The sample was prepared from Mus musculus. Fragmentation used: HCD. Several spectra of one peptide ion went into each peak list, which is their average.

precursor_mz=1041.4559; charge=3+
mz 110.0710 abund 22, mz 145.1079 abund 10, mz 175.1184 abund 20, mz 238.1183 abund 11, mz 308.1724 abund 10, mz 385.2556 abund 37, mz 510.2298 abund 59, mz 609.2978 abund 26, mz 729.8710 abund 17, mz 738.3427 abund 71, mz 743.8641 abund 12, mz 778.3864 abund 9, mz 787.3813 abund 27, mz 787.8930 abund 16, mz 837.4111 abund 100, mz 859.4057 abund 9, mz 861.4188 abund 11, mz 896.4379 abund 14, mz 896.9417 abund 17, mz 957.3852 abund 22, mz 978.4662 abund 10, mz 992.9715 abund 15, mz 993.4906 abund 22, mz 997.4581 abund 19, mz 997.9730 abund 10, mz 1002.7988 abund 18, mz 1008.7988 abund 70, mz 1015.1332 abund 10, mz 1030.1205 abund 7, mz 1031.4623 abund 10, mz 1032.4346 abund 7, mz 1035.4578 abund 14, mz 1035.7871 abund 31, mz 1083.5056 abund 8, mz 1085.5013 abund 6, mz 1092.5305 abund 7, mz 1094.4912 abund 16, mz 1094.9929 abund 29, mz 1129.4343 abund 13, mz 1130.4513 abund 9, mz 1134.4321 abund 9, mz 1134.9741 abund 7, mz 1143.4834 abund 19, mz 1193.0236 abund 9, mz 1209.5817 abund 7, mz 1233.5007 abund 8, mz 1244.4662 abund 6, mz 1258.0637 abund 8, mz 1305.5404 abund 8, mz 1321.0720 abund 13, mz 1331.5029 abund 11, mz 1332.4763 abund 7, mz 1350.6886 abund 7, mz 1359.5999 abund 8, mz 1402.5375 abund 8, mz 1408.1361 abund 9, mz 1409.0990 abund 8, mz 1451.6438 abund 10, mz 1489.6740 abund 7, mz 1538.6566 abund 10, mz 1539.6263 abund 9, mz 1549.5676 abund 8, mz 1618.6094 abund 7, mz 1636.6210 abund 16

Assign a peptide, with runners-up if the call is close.
[iTRAQ4plex]-YSDVEVPASVTGHSFASDGDSGTC[Carbamidomethyl]S[Phospho]PLR [0.85]; or [iTRAQ4plex]-YSDVEVPASVTGHSFASDGDS[Phospho]GTC[Carbamidomethyl]SPLR [0.10]; or [iTRAQ4plex]-YSDVEVPASVTGHSFASDGDSGT[Phospho]C[Carbamidomethyl]SPLR [0.05]

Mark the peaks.
110.0710 (Imm-H), 145.1079 (intact tag), 175.1184 (y1), 308.1724 (b1), 385.2556 (y3), 510.2298 (b3), 609.2978 (b4), 738.3427 (b5), 743.8641 (b13++), 778.3864 (b14-H2O++), 787.3813 (b14++), 787.8930 (b14++ isotope), 837.4111 (b6), 859.4057 (y8-H3PO4), 896.4379 (b16++), 896.9417 (b16++ isotope), 957.3852 (y8), 997.4581 (b18++), 997.9730 (b18++ isotope), 1008.7988 (p-H3PO4+++), 1031.4623 (y10-H3PO4), 1035.4578 (p-H2O+++), 1035.7871 (p-NH3+++), 1083.5056 (b20++), 1092.5305 (b9), 1094.4912 (y22-H3PO4++), 1094.9929 (y22-H3PO4++ isotope), 1129.4343 (y10), 1130.4513 (y10 isotope), 1134.9741 (y22-NH3++), 1143.4834 (y22++), 1193.0236 (y23++), 1233.5007 (y12-H3PO4), 1244.4662 (y11), 1258.0637 (y25-H3PO4++), 1331.5029 (y12), 1402.5375 (y13), 1409.0990 (b26-H2O++), 1451.6438 (y14-H3PO4), 1538.6566 (y15-H3PO4), 1549.5676 (y14), 1618.6094 (y15-H2O), 1636.6210 (y15)